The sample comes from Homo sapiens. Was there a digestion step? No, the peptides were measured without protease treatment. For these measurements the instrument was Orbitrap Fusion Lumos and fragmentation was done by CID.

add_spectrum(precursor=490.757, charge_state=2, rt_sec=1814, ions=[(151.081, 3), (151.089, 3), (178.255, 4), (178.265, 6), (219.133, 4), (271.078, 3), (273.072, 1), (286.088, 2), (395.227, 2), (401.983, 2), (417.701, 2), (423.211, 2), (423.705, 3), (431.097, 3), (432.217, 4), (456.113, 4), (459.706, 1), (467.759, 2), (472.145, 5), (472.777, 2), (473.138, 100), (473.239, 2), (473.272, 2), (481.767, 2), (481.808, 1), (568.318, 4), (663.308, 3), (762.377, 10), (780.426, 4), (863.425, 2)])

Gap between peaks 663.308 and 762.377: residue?
Gap: 99.069 | Match: valine (V) | Residue mass: 99.068

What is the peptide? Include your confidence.
AEKNGYVTV (0.99)

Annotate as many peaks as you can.
219.133 = y2, 780.426 = y7, 663.308 = b6, 762.377 = b7, 863.425 = b8, 432.217 = b8^2, 423.211 = b8-18^2, 423.705 = b8-17^2

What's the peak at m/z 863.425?
That peak, m/z 863.425, is b8: the first 8 residues (AEKNGYVT), charge 1+.